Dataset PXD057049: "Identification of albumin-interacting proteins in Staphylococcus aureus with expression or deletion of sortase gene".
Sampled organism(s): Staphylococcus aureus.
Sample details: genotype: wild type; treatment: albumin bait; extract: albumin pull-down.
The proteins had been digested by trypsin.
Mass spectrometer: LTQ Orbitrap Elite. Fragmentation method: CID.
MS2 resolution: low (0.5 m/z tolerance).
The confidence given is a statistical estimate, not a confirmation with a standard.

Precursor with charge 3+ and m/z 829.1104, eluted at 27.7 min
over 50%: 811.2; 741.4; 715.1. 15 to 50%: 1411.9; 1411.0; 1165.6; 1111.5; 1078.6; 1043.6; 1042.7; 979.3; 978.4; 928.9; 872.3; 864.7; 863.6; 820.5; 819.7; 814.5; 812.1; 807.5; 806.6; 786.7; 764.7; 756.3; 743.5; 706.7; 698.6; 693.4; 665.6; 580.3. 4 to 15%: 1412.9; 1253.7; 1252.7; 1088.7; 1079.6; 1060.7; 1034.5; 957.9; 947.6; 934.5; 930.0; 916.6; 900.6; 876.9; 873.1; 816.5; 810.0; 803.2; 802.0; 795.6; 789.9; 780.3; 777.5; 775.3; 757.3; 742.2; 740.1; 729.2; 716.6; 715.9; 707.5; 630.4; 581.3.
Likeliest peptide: TYHEVIAINDERQTVSVLNRK - secure, 99%
Molecular formula: C107H177N33O35
Precursor mass error: +0.4 ppm
Explained intensity: 29%
Bonds covered: 8 of 20
Precursor neutral mass: 2484.309 Da
Stretches of unproven order: T1-Y2, E4-V5, I8-D10, E11-Q13, T14-V15, S16-K21
Labelled peaks: y(19)+++ = 741.4, y(17)++ or b(17)++ = 978.4, y(18)++ = 1042.7, y(15)++ = 872.3, y(11)++ = 665.6, b(7) = 814.5, b(16)++ or y(16)++ = 928.9, y(19)++ = 1111.5, b(6) = 743.5, b(5) = 630.4, y(6) = 716.6, y(8) = 916.6